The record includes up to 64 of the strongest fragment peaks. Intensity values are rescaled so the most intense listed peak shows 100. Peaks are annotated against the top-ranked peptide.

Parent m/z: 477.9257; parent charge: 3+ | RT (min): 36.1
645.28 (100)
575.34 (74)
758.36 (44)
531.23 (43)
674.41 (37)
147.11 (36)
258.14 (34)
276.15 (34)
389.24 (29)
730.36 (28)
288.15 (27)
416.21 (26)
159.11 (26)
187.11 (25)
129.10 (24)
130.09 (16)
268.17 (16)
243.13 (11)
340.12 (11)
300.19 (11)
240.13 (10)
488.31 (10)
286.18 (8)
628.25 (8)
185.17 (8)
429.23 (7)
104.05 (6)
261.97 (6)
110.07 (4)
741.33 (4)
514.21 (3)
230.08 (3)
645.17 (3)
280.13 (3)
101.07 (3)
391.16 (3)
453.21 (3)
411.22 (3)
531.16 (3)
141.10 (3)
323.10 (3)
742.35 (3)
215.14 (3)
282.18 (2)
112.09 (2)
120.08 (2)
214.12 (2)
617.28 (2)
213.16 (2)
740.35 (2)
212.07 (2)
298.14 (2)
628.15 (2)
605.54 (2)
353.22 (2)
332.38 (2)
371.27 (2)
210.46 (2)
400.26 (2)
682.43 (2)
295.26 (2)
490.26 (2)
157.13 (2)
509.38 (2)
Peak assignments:
m/z 147.11: y1 +K
m/z 276.15: y2 +E
m/z 389.24: y3 +I
m/z 488.31: y4 +V
m/z 575.34: y5 +S
m/z 674.41: y6 +V
m/z 288.15: b2 +RM
m/z 416.21: b3 +Q
m/z 531.23: b4 +D
m/z 645.28: b5 +N
m/z 758.36: b6 +L
m/z 129.10: y1-H2O
m/z 130.09: y1-NH3
m/z 258.14: y2-H2O
m/z 514.21: b4-NH3
m/z 628.25: b5-NH3
m/z 740.35: b6-H2O
m/z 741.33: b6-NH3
m/z 730.36: a6
m/z 159.11: int. VS-CO
m/z 185.17: int. LV-CO
m/z 187.11: int. VS
m/z 213.16: int. LV
m/z 215.14: int. IE-CO
m/z 230.08: int. DN
m/z 243.13: int. IE
m/z 268.17: int. VSV-H2O
m/z 282.18: int. LVS-H2O
m/z 286.18: int. VSV
m/z 300.19: int. LVS
m/z 429.23: int. SVIE
m/z 101.07: Imm-Q
m/z 104.05: Imm-M
m/z 112.09: Imm-R-NH3
Candidates:
- RMQDNLVSVIEK - confident, 99%
Molecular formula: C60H106N18O20S | Error: +0.1 ppm | Matched intensity: 88% | Backbone bonds with an ion: 10 of 11 | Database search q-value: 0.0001 | Measured neutral mass: 1430.755 Da | Order not fixed by the main ion series: R1-M2

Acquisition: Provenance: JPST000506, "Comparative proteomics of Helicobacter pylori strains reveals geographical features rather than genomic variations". Recorded for this sample: organism: Helicobacter pylori. Protease used: trypsin.